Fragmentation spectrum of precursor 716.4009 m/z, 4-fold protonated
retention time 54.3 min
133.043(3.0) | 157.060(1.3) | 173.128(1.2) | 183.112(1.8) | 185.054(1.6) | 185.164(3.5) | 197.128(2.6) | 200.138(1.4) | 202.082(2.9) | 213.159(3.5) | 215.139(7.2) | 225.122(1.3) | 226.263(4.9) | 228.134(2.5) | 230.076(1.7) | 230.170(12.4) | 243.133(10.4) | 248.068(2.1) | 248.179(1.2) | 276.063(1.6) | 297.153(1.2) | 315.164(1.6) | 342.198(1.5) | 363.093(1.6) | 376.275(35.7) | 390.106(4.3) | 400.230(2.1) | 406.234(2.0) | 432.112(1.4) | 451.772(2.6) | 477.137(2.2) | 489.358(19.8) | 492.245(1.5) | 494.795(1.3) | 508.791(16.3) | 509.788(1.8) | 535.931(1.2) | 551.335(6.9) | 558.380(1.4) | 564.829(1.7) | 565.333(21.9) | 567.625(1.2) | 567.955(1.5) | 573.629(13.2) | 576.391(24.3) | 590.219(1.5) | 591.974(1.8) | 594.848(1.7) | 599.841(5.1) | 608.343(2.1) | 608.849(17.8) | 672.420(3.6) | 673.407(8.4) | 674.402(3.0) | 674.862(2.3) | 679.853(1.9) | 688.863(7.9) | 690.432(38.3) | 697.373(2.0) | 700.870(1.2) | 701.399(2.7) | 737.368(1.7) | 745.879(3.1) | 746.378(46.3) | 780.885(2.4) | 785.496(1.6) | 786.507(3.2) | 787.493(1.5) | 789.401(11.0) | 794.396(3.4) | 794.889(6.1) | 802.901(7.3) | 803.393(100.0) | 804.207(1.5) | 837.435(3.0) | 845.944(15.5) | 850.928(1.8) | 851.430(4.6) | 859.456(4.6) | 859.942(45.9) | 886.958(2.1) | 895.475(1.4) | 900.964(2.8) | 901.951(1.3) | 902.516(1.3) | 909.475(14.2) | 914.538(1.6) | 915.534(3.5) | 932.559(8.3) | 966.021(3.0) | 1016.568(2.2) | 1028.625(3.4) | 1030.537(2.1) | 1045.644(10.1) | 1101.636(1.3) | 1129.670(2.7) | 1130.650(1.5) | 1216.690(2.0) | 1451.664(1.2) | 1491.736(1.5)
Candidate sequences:
1) [+229.1629]-GK[+229.1629]EENISC[+57.0215]DNLVLEINSLK[+229.1629] (prob. 0.99)
Elemental formula: C115[13C]12H215N28[15N]3O40S | Explained intensity: 79% | Bonds covered: 15 of 18 | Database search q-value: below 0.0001 | From protein: Translation initiation factor eIF2B subunit epsilon (EIF2B5, Q13144) | Location: 564-582 | Species: Homo sapiens | Observed mass: 2861.574 Da | Order not shown by the fragments: G1-E4
Ions assigned: 133.043 Imm-C(cam) | 185.164 int(LV-CO) | 200.138 int(NI-CO) | 202.082 int(NS) | 213.159 int(LV) | 215.139 int(LE-CO) | 225.122 int(LE-H2O) | 228.134 int(NI) | 230.076 int(DN) | 230.170 tag ion | 243.133 int(LE) | 248.068 int(SC[+57.0215]) | 276.063 int(C[+57.0215]D) | 297.153 int(NIS-H2O) | 315.164 int(NIS) | 363.093 int(SC[+57.0215]D) | 376.275 y1 | 390.106 int(C[+57.0215]DN) | 451.772 b4(2+) | 477.137 int(SC[+57.0215]DN) | 489.358 y2 | 508.791 b5(2+) | 558.380 y3-H2O | 565.333 b6(2+) | 576.391 y3 | 599.841 b7-H2O(2+) | 608.849 b7(2+) | 672.420 y4-H2O | 673.407 y4-NH3 | 679.853 b8-H2O(2+) | 688.863 b8(2+) | 690.432 y4 | 737.368 b9-H2O(2+) | 746.378 b9(2+) | 794.396 b10-H2O(2+) | 794.889 b10-NH3(2+) | 803.393 b10(2+) | 850.928 b11-H2O(2+) | 851.430 b11-NH3(2+) | 859.942 b11(2+) | 900.964 b12-NH3(2+) | 909.475 b12(2+) | 915.534 y6-NH3 | 932.559 y6 | 966.021 b13(2+) | 1016.568 b5 | 1028.625 y7-NH3 | 1030.537 b14(2+) | 1045.644 y7 | 1216.690 b7 | 1491.736 b9

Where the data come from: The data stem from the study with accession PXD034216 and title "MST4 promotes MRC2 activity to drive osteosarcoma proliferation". The sample comes from Homo sapiens. The sample: strain: SaOS-2; material: osteosarcoma cells; tmt mix: MST4 overexpression and empty vector control, three replicates each. Peptides were generated by digestion with trypsin. Mass spectrometer: Orbitrap Fusion. Fragmentation method: HCD.